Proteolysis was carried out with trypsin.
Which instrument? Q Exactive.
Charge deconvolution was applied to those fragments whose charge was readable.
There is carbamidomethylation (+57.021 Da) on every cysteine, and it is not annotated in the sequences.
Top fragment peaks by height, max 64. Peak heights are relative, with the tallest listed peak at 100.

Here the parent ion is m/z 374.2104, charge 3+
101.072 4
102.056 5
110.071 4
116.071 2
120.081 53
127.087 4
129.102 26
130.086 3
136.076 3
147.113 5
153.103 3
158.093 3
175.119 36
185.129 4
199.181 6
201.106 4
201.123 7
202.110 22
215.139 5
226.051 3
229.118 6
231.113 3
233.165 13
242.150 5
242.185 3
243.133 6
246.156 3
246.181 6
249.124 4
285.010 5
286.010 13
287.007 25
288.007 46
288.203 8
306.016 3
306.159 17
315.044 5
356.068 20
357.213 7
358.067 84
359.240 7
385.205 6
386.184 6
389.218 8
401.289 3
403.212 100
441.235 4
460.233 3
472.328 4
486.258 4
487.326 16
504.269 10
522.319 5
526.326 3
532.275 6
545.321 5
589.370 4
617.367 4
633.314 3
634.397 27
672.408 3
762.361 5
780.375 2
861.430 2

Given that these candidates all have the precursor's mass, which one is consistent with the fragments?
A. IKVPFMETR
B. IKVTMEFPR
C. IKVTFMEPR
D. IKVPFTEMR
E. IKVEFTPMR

E

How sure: 0.99
Assignments: immonium E = 102.056, immonium F = 120.081, y1-NH3 = 158.093, y1 = 175.119, y3(2+) = 202.110, b2 = 242.185, y2 = 306.159, internal-KVE = 357.213, y3-H2O = 385.205, y3-NH3 = 386.184, y3 = 403.212, a5 = 589.370, b5 = 617.367, y5-H2O = 633.314, y6-H2O = 762.361, y6 = 780.375, y7-H2O = 861.430